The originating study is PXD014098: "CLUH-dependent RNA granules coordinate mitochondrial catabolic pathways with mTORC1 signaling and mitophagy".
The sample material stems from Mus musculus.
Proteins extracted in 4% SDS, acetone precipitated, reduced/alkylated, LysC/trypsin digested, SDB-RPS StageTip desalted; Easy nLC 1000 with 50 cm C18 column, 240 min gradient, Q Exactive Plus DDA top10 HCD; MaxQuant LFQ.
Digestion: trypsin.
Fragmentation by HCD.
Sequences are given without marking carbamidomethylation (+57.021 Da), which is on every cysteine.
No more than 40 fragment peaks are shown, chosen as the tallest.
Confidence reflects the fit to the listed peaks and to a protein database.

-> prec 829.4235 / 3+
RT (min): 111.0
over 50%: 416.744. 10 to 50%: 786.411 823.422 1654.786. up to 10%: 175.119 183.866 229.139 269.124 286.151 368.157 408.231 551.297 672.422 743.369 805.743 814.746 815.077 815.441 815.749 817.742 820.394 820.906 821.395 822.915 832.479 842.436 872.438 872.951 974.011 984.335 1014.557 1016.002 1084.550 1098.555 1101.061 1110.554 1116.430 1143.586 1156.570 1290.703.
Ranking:
1. ERGLGTEVPGNFQGPDPYRQLR, 90%
Modified residues: none
Elemental formula: C108H168N34O34
Intensity explained: 77%
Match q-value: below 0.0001
Neutral mass: 2485.249 Da
Peak identities:
y1 175.119
b2-NH3 269.124
b2 286.151
y6-NH3 2+ 408.231
y6 2+ 416.744
y9 2+ 551.297
b7 743.369
y21 3+ 786.411
y14 2+ 822.915
parent-H2O 3+ 823.422
y6 832.479
b8 842.436
y18 2+ 1016.002
y9-NH3 1084.550
y20 2+ 1101.061
b11 1110.554
b21 2+ 1156.570
b16 1654.786